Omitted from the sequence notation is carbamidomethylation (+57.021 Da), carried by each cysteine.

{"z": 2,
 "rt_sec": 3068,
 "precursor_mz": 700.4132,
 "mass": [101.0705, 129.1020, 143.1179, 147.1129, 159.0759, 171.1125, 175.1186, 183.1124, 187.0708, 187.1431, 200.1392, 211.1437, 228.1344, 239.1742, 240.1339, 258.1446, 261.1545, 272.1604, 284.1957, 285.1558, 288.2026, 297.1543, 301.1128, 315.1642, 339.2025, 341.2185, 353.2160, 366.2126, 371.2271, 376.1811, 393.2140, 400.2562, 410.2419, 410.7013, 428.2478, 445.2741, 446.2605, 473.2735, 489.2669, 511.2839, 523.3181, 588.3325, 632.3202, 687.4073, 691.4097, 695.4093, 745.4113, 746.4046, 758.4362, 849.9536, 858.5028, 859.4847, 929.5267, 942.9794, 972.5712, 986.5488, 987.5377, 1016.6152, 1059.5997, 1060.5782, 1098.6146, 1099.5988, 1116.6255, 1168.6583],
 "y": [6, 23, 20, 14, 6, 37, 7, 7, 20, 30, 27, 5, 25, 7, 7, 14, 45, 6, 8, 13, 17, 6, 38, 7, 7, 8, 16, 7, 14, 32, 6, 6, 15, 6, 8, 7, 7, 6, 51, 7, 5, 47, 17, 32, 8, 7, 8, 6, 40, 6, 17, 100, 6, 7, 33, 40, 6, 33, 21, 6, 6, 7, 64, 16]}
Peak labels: 129.1020 (y(1)-H2O), 143.1179 (a(2)), 147.1129 (y(1)), 171.1125 (b(2)), 228.1344 (int GLG), 240.1339 (int LGS-H2O), 258.1446 (int LGS), 261.1545 (y(2)), 272.1604 (int TAV), 284.1957 (b(3)), 315.1642 (int GLGS), 341.2185 (b(4)), 371.2271 (int LGSL), 376.1811 (y(3)), 400.2562 (a(5)), 410.2419 (b(5)-H2O), 428.2478 (b(5)), 489.2669 (y(4)), 523.3181 (b(6)-H2O), 588.3325 (y(5)), 687.4073 (y(6)), 691.4097 (precursor-H2O^2), 695.4093 (b(8)-H2O), 758.4362 (y(7)), 859.4847 (y(8)), 972.5712 (y(9)), 1059.5997 (y(10)), 1098.6146 (y(11)-H2O), 1099.5988 (y(11)-NH3), 1116.6255 (y(11))
Peptide call: LGLGSLTAVVIDNK
Confidence: 99%
Mods: none; Formula: C62H110N16O20; Monoisotopic mass: 1398.8082 Da; Explained intensity: 63%; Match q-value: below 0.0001; From protein: Transketolase (RAM_03325, A0A9R0NRC3); Residues: 157-170; Order taken from the database: L1-G2
Looks chimeric with: DANIGALLGEAVEK, 2+, precursor 700.37. Ions: 187.0708 (b(2)), 301.1128 (b(3)), 446.2605 (y(4)), 632.3202 (y(6)), 745.4113 (y(7)), 929.5267 (y(9)), 986.5488 (y(10))

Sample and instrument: Origin (species): Amycolatopsis mediterranei S699. Conditions of this sample: material: cells. The digest was prepared with trypsin. Measurements were performed with Q Exactive as the instrument.